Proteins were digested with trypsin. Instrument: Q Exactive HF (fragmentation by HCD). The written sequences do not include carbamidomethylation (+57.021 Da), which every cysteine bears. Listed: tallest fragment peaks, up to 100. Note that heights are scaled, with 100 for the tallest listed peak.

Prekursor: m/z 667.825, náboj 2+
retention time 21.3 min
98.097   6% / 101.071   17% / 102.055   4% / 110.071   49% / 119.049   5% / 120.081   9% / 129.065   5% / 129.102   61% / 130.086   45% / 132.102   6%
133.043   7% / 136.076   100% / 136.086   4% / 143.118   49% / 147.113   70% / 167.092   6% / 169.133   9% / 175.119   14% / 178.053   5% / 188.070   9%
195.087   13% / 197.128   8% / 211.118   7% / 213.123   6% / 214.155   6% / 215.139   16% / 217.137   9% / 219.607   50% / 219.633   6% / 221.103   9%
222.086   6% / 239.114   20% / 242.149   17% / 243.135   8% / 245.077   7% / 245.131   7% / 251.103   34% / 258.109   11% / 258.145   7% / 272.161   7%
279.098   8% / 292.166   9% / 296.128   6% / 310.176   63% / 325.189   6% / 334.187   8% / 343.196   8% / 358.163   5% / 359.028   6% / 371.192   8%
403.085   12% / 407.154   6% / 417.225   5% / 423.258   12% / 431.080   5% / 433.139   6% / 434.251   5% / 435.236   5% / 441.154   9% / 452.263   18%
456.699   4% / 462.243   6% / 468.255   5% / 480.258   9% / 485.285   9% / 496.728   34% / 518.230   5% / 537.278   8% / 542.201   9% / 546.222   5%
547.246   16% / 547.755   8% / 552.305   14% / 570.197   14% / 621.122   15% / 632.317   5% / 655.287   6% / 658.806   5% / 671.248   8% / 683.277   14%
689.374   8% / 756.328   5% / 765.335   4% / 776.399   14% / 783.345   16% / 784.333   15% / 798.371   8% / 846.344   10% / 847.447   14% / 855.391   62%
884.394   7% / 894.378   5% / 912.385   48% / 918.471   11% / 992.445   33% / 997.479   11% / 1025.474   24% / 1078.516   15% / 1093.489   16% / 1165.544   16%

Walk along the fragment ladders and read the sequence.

A neutral mass of 1333.635 Da follows from the precursor at m/z 667.825 with charge 2+.

The y series is read from the C-terminus and starts from water plus a proton (19.018):
y1 147.113: +128.095 = K
y2 310.176: +163.063 = Y
y3 423.258: +113.082 = L/I
y4 552.305: +129.047 = E
y6 798.371: +246.066 = a gap, perhaps D + M
y7 855.391: +57.020 = G
y8 992.445: +137.054 = H
y9 1093.489: +101.044 = T
Whole peptide (MH+) minus the last y ion: 241.15 = a gap, perhaps L/I + Q

In the b series, reading runs from the N-terminus and begins at a proton (1.007):
b ion 129.065: +128.058 = a gap, perhaps Q, or A + G
b ion 242.149: +113.084 = L/I
b ion 343.196: +101.047 = T
b ion 480.258: +137.062 = H
b ion 537.278: +57.020 = G
b ion 783.345: +246.067 = a gap, perhaps D + M
b ion 912.385: +129.040 = E
b ion 1025.474: +113.089 = L/I
(MH+ - H2O) less the final b ion: 291.16 = a gap, perhaps K + Y

Result: (128.058 Da)LTHG(246.067 Da)ELYK, incomplete where a mass is shown. Any L could be I.

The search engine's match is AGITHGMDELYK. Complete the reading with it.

Gap 128.058 -> AG (128.059)
Gap 246.067 -> MD (246.067)
Total: 1333.634 Da calculated, 1333.635 Da from the precursor.

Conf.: 0.99
Peak annotations: a2 (101.071) | Imm-E (102.055) | Imm-H (110.071) | b2 (129.065) | y1-18 (129.102) | y1-17 (130.086) | Imm-Y (136.076) | y1 (147.113) | int(HG-28) (167.092) | int(HG) (195.087) | int(IT-18) (197.128) | int(TH-28) (211.118) | a3 (214.155) | int(IT) (215.139) | int(TH-18) (221.103) | int(TH) (239.114) | b3 (242.149) | int(EL) (243.135) | int(DE) (245.077) | int(GIT) (272.161) | y2-18 (292.166) | y2 (310.176) | b4-18 (325.189) | b4 (343.196) | int(DEL) (358.163) | y3 (423.258) | int(GMDE) (433.139) | int(HGMD) (441.154) | a5 (452.263) | b9^2 (456.699) | b5-18 (462.243) | b5 (480.258) | y8^2 (496.728) | b6 (537.278) | y9^2 (547.246) | y4 (552.305) | precursor-18^2 (658.806) | b8-18 (765.335) | b8 (783.345) | y6 (798.371) | y7 (855.391) | a9 (884.394) | b9-18 (894.378) | b9 (912.385) | y8 (992.445) | a10 (997.479) | b10 (1025.474) | y9 (1093.489)